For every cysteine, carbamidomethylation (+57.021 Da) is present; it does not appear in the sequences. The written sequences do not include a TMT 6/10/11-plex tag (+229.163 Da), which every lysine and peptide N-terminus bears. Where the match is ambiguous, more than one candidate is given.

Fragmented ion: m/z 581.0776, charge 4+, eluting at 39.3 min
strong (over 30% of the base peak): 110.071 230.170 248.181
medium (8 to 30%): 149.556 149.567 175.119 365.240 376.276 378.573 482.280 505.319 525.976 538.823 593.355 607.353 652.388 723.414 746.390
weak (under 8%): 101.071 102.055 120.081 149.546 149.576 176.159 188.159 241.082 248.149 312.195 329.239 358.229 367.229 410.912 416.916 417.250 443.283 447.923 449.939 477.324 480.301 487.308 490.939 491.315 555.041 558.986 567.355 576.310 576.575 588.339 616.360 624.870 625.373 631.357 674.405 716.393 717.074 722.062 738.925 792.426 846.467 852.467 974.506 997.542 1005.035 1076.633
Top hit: VGGTSDVEVN[+0.9840]EKKDR
Probability correct: 98%
Modified residues: deamidation on N10
Formula: C90[13C]12H172N23[15N]3O34
Theoretical neutral mass: 2320.2843 Da
Mass error: -1.3 ppm
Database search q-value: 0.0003
Observed mass: 2320.281 Da
Fragment annotation:
- tag ion, 230.17
- b6, 746.39
- y1, 175.12
- y5+++, 378.57
- y9+++, 525.98
- y6++ M+1, 625.37
- y6+++ M+1, 417.25
- Imm-E, 102.06
- b14+++, 716.39
- y7++, 674.41
- y8++, 738.93
- y7+++, 449.94
- y6+++, 416.92
- y5++, 567.36
- y6++, 624.87
- b3, 443.28
- b5, 631.36
- b1, 329.24
- b8, 974.51
- y6-NH3++, 616.36
- parent-H2O++++, 576.58

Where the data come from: Sample from Sus scrofa domesticus. Proteins were digested with trypsin. Mass spectrometer Orbitrap Fusion, fragmentation HCD.